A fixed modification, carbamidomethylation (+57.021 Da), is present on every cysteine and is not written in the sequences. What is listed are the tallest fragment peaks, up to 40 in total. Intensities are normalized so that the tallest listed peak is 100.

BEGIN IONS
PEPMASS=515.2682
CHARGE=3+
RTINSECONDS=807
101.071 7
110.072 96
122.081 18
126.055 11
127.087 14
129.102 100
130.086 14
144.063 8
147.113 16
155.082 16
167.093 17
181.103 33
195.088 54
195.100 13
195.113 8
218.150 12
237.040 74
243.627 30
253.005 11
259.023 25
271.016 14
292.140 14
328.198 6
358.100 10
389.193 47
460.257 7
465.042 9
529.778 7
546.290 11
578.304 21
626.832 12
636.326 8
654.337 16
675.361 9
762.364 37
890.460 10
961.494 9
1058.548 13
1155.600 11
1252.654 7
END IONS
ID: HGPPPPAKSEAEQAK
Confidence in the match: 99%
Modified residues: none; Molecular formula: C67H106N20O22; Share of listed intensity explained: 75%; Bond coverage: 10 of 14; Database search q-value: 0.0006; Precursor neutral mass: 1542.783 Da; Order taken from the database: H1-G2, S9-E10, A11-Q13
Fragment annotation:
- y1-H2O, 129.102
- imm. H, 110.072
- b2, 195.088
- b4, 389.193
- y7, 762.364
- b5²⁺, 243.627
- y11²⁺, 578.304
- a2, 167.093
- internal GP, 155.082
- y1, 147.113
- b7, 654.337
- internal GP-CO, 127.087
- b3, 292.140
- y1-NH3, 130.086
- b4²⁺, 195.100
- y10, 1058.548
- y12²⁺, 626.832
- y2, 218.150
- y11, 1155.600
- y5, 546.290
- y8, 890.460
- y13²⁺, 675.361
- y9, 961.494
- b7-H2O, 636.326
- internal PP, 195.113
- imm. Q, 101.071
- y10²⁺, 529.778
- internal PPPPA, 460.257
- y12, 1252.654
- y3-H2O, 328.198

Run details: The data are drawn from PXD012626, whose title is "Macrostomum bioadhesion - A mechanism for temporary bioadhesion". This sample is of Macrostomum lignano origin. Protease: trypsin. The peptide ions were fragmented by HCD; the mass spectrometer was Q Exactive.